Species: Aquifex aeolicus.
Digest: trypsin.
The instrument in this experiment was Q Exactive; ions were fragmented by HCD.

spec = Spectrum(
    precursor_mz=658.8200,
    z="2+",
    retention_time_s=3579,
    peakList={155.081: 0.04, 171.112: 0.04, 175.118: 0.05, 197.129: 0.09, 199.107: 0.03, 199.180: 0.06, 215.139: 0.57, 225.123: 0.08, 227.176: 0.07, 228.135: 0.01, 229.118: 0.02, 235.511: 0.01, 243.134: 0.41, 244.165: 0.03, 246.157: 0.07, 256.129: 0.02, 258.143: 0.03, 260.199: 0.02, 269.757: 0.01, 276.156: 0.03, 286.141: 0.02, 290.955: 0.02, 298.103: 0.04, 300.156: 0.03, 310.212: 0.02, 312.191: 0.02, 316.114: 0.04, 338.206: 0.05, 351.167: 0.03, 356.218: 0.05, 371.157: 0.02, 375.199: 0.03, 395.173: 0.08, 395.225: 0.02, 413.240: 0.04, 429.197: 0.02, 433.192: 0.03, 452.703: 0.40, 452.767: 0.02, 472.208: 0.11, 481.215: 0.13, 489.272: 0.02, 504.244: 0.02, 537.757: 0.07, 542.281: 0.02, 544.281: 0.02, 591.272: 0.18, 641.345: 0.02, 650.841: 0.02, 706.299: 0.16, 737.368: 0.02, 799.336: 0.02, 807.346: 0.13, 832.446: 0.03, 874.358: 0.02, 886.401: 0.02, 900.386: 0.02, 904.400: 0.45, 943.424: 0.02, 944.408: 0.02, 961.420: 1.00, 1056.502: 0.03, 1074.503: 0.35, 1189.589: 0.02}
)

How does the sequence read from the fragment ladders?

The precursor ion (m/z 658.8200, charge 2+) has a neutral mass of 1315.625 Da.

y ladder as read from the C-terminus, with water plus a proton (19.018) as the base:
y1 175.118: +156.100 = R
y2 246.157: +71.039 = A
y3 375.199: +129.042 = E
y4 504.244: +129.045 = E
y5 591.272: +87.028 = S
y6 706.299: +115.027 = D
y7 807.346: +101.047 = T
y8 904.400: +97.054 = P
y9 961.420: +57.020 = G
y10 1074.503: +113.083 = L/I
Whole peptide (MH+) minus the last y ion: 242.13 = a gap that may be E + L/I, or K + N (this step gives no order)

b ladder, read from the N-terminal end, beginning with a proton (1.007):
b2 243.134: +242.127 = a gap that may be E + L/I, or K + N (this step gives no order)
b3 356.218: +113.084 = L/I
b4 413.240: +57.022 = G

The steps fix [gap 242.127]LGPTDSEEAR, where a mass stands for residues that they leave open. Any L could be I.

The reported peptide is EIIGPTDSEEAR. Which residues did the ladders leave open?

The gap of 242.127 is EI, calculated 242.127.
Whole peptide: calculated 1315.626 Da, measured 1315.625.

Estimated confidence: 99%
Fragment annotation:
- 155.08: int GP
- 171.11: int IG
- 175.12: y1
- 199.11: int PT
- 199.18: int II-CO
- 215.14: a2
- 225.12: b2-H2O
- 227.18: int II
- 243.13: b2
- 246.16: y2
- 256.13: int GPT
- 338.21: b3-H2O
- 356.22: b3
- 371.16: int GPTD
- 375.20: y3
- 395.17: y7-H2O(2+)
- 395.23: b4-H2O
- 413.24: b4
- 452.70: y8(2+)
- 472.21: y9-H2O(2+)
- 481.22: y9(2+)
- 504.24: y4
- 537.76: y10(2+)
- 591.27: y5
- 706.30: y6
- 807.35: y7
- 904.40: y8
- 961.42: y9
- 1056.50: y10-H2O
- 1074.50: y10